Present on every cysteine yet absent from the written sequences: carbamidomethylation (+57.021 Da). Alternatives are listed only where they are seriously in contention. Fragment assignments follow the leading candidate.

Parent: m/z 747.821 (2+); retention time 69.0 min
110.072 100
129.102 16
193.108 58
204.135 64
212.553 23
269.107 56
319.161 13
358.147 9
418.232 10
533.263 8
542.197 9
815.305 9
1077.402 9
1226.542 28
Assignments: y(2) 204.135, y(3) 319.161, y(4) 418.232, y(5) 533.263, y(11) 1226.542, b(2) 269.107, b(5) 542.197, b(7) 815.305, b(9) 1077.402, y(1)-18 129.102, H immonium 110.072
Potential peptides:
  HMGTDWSFDVDGK: very high
Explained intensity: 78%
Bonds covered: 7 of 12
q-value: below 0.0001
Protein match: Molecular chaperone DnaK (dnaK, A0ACD4B5A9)
Residues: 72-84
Precursor neutral mass: 1493.627 Da

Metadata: The sample material stems from Microbacterium sp. Experimental condition: strain: Viu2A. Enzyme used for proteolysis: trypsin. Mass spectrometer: Q Exactive HF.